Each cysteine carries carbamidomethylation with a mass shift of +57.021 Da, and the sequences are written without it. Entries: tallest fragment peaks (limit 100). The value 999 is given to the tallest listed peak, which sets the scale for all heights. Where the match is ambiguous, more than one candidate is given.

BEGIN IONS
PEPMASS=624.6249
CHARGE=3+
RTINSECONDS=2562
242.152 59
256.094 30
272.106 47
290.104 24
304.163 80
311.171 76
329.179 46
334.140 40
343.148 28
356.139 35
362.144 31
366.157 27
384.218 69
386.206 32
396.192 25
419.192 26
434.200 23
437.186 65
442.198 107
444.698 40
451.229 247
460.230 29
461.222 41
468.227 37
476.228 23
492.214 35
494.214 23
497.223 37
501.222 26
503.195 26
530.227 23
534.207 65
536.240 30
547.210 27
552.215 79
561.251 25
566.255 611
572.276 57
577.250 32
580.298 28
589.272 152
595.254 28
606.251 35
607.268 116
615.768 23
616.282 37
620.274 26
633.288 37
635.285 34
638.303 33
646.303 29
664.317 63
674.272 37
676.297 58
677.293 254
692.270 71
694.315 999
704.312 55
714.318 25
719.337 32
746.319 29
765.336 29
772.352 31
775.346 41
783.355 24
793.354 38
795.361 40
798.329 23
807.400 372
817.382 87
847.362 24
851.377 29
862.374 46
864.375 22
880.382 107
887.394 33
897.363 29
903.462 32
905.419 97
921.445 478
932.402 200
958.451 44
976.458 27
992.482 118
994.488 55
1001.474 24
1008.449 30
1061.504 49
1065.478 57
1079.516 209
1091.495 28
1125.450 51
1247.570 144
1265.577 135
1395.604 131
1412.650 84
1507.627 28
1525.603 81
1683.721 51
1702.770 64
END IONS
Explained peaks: y2 at 304.163, y3 at 451.229, y4 at 566.255, y5 at 694.315, y6 at 807.400, y7 at 921.445, y7^2 at 461.222, y8 at 992.482, y9 at 1079.516, y11 at 1265.577, y11^2 at 633.288, y12 at 1412.650, y13^2 at 772.352, y15^2 at 851.377, b3 at 242.152, b4 at 329.179, b5 at 460.230, b7 at 664.317, b8 at 793.354, b9 at 880.382, b11 at 1065.478, y3-NH3 at 434.200, y5-H2O at 676.297, y5-NH3 at 677.293, y9-H2O at 1061.504, y11-H2O at 1247.570, y12-NH3 at 1395.604, y15-H2O at 1683.721, b4-H2O at 311.171, b6-H2O at 589.272, b7-H2O at 646.303, b8-H2O at 775.346, b9-H2O at 862.374, FGE internal at 334.140, SANL internal at 386.206, ASMF internal at 437.186
Rank 1: AVASMFGESANLQDFER
P(correct): 99%
Modified residues: none | Monoisotopic mass: 1870.8520 Da | Error: +0.5 ppm | Share of listed intensity explained: 65% | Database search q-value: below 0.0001 | Organism: Flavobacterium johnsoniae

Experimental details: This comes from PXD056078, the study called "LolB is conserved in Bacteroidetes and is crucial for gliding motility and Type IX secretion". The material is from Flavobacterium johnsoniae. The proteins underwent trypsin digestion. Which instrument? timsTOF Pro.